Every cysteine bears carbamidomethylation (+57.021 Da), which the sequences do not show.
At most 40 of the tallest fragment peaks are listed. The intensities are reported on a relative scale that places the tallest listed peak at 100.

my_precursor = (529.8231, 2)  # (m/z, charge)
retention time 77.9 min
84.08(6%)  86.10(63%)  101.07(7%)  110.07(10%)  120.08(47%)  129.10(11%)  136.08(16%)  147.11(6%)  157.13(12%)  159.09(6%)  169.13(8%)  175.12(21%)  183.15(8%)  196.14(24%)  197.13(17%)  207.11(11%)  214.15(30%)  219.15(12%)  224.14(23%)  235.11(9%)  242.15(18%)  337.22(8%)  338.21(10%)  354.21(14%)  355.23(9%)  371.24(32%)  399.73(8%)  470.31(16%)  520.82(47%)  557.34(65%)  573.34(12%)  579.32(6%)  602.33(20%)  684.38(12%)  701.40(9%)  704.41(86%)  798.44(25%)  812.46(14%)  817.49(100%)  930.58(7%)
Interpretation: QLLFSVPVR (confidence 0.99)
Chemical formula: C50H83N13O12
Precursor mass error: +3.0 ppm
Explained intensity: 75%
Bond coverage: 7 of 8
Explained peaks:
y(7) 817.49
y(6) 704.41
y(5) 557.34
immonium L/I 86.10
immonium F 120.08
prec-H2O 2+ 520.82
y(3) 371.24
a(2) 214.15
b(2)-H2O 224.14
y(1) 175.12
b(2) 242.15
int VP 197.13
y(4) 470.31
y(3)-NH3 354.21
int FS-CO 207.11
b(3)-NH3 338.21
int FS 235.11
b(3) 355.23
b(3)-H2O 337.22
int VP-CO 169.13
y(8) 930.58
a(1) 101.07

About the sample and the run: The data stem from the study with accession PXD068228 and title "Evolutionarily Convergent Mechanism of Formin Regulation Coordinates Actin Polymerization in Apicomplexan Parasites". Taxon: Toxoplasma gondii ME49. Conditions of this sample: strain: ME49; extract: in-gel tryptic digest. Digestion enzyme: trypsin. Acquired on Orbitrap Eclipse.